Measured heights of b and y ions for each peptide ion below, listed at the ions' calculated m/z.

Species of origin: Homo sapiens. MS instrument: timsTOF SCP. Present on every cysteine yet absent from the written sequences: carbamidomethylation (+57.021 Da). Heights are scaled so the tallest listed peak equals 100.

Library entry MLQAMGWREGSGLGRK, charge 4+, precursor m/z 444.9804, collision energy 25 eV
360.235, 25% y3
530.341, 25% y5
573.312, 72% y10^2+
601.823, 100% y11^2+
632.289, 21% b6
667.343, 68% y12^2+
702.862, 72% y13^2+
766.891, 45% y14^2+
803.437, 20% y8

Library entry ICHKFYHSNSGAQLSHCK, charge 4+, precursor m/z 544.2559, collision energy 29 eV
270.142, 25% b4^2+
274.122, 55% b2
307.143, 41% y2
411.181, 68% b3
422.211, 41% y7^2+
444.202, 58% y3
493.737, 54% b7^2+
494.237, 50% y9^2+
531.234, 100% y4
537.253, 56% b8^2+
539.276, 26% b4
551.259, 59% y10^2+
594.274, 8% b9^2+
594.775, 76% y11^2+
644.318, 43% y5
663.304, 31% y12^2+
666.301, 42% b11^2+
686.344, 26% b5
701.820, 43% b12^2+
765.849, 6% b13^2+
772.377, 40% y6
865.907, 54% b15^2+

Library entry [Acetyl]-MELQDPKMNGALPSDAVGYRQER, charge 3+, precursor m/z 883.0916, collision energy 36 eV
303.101, 70% b2
416.185, 82% b3
454.241, 73% y7^2+
489.759, 36% y8^2+
639.315, 69% y11^2+
659.271, 55% b5
695.857, 36% y12^2+
759.887, 52% y14^2+
777.868, 54% b14^2+
816.908, 66% y15^2+
882.428, 55% y16^2+
884.418, 71% b7
946.476, 51% y17^2+
978.512, 39% y8
995.002, 100% y18^2+
1052.516, 69% y19^2+
1108.527, 43% b20^2+
1129.502, 13% b9

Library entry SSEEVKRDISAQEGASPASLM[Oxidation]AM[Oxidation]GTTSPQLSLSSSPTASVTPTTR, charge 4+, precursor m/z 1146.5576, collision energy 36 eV
474.267, 76% y4
515.780, 79% y10^2+
575.315, 81% y5
674.383, 100% y6
761.415, 73% y7
933.500, 50% y9
1030.553, 91% y10
1283.592, 13% b25^2+

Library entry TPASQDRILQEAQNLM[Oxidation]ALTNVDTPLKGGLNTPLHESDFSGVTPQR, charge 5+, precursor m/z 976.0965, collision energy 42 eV
620.320, 55% b11^2+
655.839, 79% b12^2+
657.368, 66% y6
719.868, 100% b13^2+
736.860, 85% y13^2+
756.363, 19% b7
776.889, 86% b14^2+
785.386, 59% y14^2+
833.431, 90% b15^2+
835.910, 69% y15^2+
869.448, 90% b8
891.468, 9% y8
906.949, 23% b16^2+
949.474, 77% y17^2+
1093.527, 51% y10
1110.590, 51% b10
1222.570, 9% y11
1359.629, 21% y12

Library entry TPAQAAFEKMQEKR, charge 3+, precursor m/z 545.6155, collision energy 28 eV
270.145, 85% b3
303.214, 57% y2
398.203, 52% b4
410.229, 64% y6^2+
432.257, 33% y3
540.278, 85% b6
548.284, 69% y8^2+
560.315, 68% y4
602.295, 78% b11^2+
619.322, 53% y10^2+
683.351, 91% y11^2+
691.356, 83% y5
718.869, 55% y12^2+
767.396, 100% y13^2+
816.389, 34% b8
819.451, 44% y6

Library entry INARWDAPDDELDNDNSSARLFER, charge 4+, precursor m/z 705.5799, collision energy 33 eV
228.134, 35% b2
378.693, 25% b6^2+
414.212, 30% b7^2+
451.230, 14% y3
455.272, 22% b4
462.738, 35% b8^2+
483.262, 15% y8^2+
520.251, 33% b9^2+
540.283, 35% y9^2+
564.314, 30% y4
577.765, 26% b10^2+
597.797, 23% y10^2+
641.352, 14% b5
642.286, 27% b11^2+
654.818, 63% y11^2+
698.828, 21% b12^2+
712.332, 100% y12^2+
756.342, 14% b13^2+
756.379, 64% b6
768.874, 56% y13^2+
827.416, 60% b7
833.395, 19% y14^2+
890.908, 27% y15^2+
948.422, 44% y16^2+
996.948, 13% y17^2+
1032.467, 24% y18^2+
1039.496, 5% b9
1079.559, 20% y9
1154.522, 23% b10
1183.020, 23% y20^2+
1283.565, 11% b11

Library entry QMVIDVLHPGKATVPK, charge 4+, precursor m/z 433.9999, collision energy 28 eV
244.166, 58% y2
343.234, 66% y3
359.175, 100% b3
444.282, 40% y4
467.777, 62% y9^2+
515.319, 46% y5
587.286, 57% b5
631.367, 73% y12^2+
643.414, 50% y6
700.435, 47% y7
797.488, 38% y8

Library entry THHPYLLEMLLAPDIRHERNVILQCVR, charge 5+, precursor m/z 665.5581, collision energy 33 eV
239.114, 58% b2
318.648, 81% b5^2+
375.190, 86% b6^2+
376.173, 62% b3
431.732, 100% b7^2+
434.218, 57% y3
473.226, 50% b4
496.253, 80% b8^2+
562.277, 32% y4
618.316, 76% b10^2+
636.289, 76% b5
675.361, 53% y5
749.373, 59% b6
758.903, 76% b13^2+
788.445, 22% y6
862.457, 10% b7
904.489, 9% y14^2+
953.015, 12% y15^2+
991.500, 29% b8
1001.556, 21% y8
1122.540, 49% b9

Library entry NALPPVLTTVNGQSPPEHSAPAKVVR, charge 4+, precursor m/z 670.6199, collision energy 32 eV
274.187, 44% y2
299.171, 64% b3
373.256, 34% y3
396.224, 34% b4
482.788, 61% y9^2+
501.351, 24% y4
547.309, 100% y10^2+
572.388, 51% y5
595.836, 61% y11^2+
644.362, 80% y12^2+
669.441, 26% y6
687.878, 80% y13^2+
705.429, 73% b7
740.478, 88% y7
780.418, 51% y15^2+
827.510, 53% y8
837.440, 47% y16^2+
907.525, 15% b9
1094.098, 36% y21^2+
1190.664, 34% y11